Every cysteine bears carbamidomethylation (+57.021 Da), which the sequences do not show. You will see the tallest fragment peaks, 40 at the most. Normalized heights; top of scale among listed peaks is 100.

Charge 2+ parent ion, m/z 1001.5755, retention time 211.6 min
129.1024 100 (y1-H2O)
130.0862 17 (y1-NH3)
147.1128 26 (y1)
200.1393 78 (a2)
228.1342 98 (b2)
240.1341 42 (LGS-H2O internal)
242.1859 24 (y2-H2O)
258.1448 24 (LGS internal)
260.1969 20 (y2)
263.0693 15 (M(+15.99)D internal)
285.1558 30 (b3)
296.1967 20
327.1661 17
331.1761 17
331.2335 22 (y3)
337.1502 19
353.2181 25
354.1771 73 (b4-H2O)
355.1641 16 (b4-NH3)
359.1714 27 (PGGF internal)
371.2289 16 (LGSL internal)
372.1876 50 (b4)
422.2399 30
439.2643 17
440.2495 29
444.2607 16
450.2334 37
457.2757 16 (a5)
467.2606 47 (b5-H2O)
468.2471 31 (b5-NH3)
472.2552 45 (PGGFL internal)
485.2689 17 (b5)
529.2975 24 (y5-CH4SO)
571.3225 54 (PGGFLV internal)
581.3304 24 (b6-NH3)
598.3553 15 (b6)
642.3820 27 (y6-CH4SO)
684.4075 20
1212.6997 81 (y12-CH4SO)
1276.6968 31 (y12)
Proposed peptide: NLGSLLKPGGFLVIM(+15.99)DALK
Assignment confidence: 99%
Error: +1.6 ppm; Matched intensity: 82%; Protein: Nicotinamide N-methyltransferase (NNMT, P40261); Residues: 182-200; Neutral mass: 2001.136 Da

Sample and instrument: The sample was prepared from Homo sapiens. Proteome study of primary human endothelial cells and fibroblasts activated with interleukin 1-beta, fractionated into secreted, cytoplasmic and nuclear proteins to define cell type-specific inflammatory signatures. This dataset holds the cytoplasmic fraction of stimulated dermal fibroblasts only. Sample conditions: material: primary fibroblasts; treatment: interleukin 1-beta; extract: cytoplasmic fraction; method: Q Exactive, data-dependent, label-free. The protein sample was treated with trypsin for digestion. Fragmentation was done with HCD.